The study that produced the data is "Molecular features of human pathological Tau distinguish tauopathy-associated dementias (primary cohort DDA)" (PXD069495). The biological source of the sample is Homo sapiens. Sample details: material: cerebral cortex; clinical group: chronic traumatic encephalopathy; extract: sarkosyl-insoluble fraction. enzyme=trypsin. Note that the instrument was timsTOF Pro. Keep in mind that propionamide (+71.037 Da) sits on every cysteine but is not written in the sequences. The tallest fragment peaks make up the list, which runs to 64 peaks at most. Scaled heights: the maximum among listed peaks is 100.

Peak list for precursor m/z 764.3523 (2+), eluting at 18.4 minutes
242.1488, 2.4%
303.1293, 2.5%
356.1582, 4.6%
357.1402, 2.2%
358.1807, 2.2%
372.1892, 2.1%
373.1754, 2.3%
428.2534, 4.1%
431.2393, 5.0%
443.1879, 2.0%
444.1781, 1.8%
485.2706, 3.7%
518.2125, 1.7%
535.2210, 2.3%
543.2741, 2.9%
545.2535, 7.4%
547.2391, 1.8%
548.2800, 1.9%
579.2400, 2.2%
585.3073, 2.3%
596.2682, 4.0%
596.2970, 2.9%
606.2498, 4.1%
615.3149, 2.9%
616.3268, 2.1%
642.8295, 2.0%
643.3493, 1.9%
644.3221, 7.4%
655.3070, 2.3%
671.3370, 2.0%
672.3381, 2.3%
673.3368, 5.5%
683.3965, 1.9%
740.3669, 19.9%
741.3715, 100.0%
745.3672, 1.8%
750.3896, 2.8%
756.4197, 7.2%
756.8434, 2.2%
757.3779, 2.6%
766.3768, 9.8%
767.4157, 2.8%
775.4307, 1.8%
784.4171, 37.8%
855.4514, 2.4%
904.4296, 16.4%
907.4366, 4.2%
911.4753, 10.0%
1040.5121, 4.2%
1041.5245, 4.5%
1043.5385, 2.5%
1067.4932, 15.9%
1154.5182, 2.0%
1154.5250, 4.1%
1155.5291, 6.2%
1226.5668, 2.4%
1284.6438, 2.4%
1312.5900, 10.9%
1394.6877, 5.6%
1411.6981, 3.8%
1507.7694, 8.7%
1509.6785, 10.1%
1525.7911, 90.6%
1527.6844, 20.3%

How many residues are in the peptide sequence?
The peptide is 13 residues long.

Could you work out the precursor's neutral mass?
That works out to 1526.690 Da: (m/z − 1.00728) × 2.

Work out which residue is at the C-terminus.
Lysine, i.e. K.

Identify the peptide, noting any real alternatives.
SQSASYYPVCHSK
Reliability: confident, 99%

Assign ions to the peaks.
[(545.2535, "y4"), (644.3221, "y5"), (741.3715, "y6"), (904.4296, "y7"), (1067.4932, "y8"), (1154.5250, "y9"), (1312.5900, "y11"), (303.1293, "b3"), (356.1582, "b4-H2O"), (357.1402, "b4-NH3"), (443.1879, "b5-H2O"), (444.1781, "b5-NH3"), (606.2498, "b6-H2O"), (1527.6844, "p")]

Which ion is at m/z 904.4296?
Ion y7 is the peak at m/z 904.4296: the last 7 residues (YPVCHSK), charge 1+.

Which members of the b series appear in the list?
b3.

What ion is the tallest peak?
m/z: 741.3715 | Ion: y6 | Description: the last 6 residues (PVCHSK), charge 1+

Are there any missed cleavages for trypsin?
Count: 0.